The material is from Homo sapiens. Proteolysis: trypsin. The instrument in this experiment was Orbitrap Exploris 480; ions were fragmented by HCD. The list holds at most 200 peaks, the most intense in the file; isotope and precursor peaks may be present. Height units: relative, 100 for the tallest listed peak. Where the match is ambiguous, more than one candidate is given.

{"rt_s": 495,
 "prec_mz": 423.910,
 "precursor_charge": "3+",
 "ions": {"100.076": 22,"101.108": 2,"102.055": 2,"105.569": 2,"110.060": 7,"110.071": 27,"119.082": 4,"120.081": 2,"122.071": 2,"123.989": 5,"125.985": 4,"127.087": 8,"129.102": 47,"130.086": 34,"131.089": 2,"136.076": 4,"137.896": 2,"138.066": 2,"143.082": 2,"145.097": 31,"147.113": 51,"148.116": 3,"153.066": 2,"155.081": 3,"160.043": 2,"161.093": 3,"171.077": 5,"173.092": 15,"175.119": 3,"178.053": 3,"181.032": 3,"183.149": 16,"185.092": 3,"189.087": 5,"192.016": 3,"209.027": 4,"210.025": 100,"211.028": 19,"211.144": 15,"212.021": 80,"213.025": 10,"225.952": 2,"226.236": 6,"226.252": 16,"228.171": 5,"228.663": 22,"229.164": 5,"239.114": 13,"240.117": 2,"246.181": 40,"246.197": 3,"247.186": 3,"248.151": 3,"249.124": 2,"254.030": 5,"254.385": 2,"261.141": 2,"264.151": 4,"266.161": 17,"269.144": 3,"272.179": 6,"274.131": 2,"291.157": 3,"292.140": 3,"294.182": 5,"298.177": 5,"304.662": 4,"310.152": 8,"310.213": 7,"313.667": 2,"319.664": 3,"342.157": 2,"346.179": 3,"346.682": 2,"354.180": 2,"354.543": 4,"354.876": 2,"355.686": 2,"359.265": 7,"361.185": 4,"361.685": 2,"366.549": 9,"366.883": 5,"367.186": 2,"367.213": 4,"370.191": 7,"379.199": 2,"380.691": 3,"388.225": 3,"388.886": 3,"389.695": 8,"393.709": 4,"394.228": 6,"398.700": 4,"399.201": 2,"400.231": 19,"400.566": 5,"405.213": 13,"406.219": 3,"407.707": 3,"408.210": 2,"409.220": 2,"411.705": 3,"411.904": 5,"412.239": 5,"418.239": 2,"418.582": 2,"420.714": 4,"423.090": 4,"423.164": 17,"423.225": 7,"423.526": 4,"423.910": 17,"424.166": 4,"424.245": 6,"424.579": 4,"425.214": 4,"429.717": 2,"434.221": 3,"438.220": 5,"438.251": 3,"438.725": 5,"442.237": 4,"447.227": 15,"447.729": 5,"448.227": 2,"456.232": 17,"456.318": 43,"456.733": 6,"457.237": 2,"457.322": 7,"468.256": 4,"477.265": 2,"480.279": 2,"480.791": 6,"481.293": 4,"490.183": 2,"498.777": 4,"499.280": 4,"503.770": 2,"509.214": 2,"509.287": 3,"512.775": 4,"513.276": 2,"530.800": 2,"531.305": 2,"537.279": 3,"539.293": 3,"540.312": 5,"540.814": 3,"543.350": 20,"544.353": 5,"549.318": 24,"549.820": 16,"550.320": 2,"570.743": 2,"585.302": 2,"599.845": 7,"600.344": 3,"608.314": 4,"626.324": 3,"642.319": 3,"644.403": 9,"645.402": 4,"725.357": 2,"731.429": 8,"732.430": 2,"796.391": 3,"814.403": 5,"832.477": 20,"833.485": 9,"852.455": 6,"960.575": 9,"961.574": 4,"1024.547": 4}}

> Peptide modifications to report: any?
The answer is no.

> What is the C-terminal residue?
Lysine (K)

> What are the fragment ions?
101.108,imm K
110.071,imm H
129.102,y1-H2O
130.086,y1-NH3
131.089,y1-NH3 iso1
145.097,a2
147.113,y1
148.116,y1 iso1
155.081,b2-H2O
161.093,internal-TS-CO
171.077,internal-TS-H2O
173.092,b2
183.149,internal-PI-CO
185.092,internal-SP
189.087,internal-TS
211.144,internal-PI
228.171,y2-H2O
228.663,y4^2
229.164,y4^2 iso1
239.114,internal-TH
240.117,internal-TH iso1
246.181,y2
247.186,y2 iso1
266.161,internal-HK
272.179,y5^2
292.140,b3-H2O
298.177,internal-SPI
304.662,b6-H2O^2
310.152,b3
310.213,internal-PIV
313.667,b6^2
359.265,y3
366.549,y10^3
366.883,y10^3 iso1
398.700,b8-H2O^2
399.201,b8-H2O^2 iso1
400.231,y11^3
400.566,y11^3 iso1
407.707,b8^2
408.210,b8^2 iso1
418.239,p-NH3^3
423.910,p^3
424.245,p^3 iso1
424.579,p^3 iso2
438.251,b4
447.227,b9-H2O^2
447.729,b9-H2O^2 iso1
448.227,b9-H2O^2 iso2
456.232,b9^2
456.318,y4
456.733,b9^2 iso1
457.237,b9^2 iso2
457.322,y4 iso1
468.256,internal-THKT
480.791,y9^2
481.293,y9^2 iso1
503.770,b10-H2O^2
512.775,b10^2
513.276,b10^2 iso1
539.293,b5
540.312,y10-H2O^2
540.814,y10-H2O^2 iso1
543.350,y5
544.353,y5 iso1
549.318,y10^2
549.820,y10^2 iso1
550.320,y10^2 iso2
599.845,y11^2
600.344,y11^2 iso1
608.314,b6-H2O
626.324,b6
644.403,y6
645.402,y6 iso1
731.429,y7
732.430,y7 iso1
796.391,b8-H2O
814.403,b8
832.477,y8
833.485,y8 iso1
960.575,y9
961.574,y9 iso1
1024.547,b10

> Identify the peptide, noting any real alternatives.
ATHKTSTSPIVK (near certain)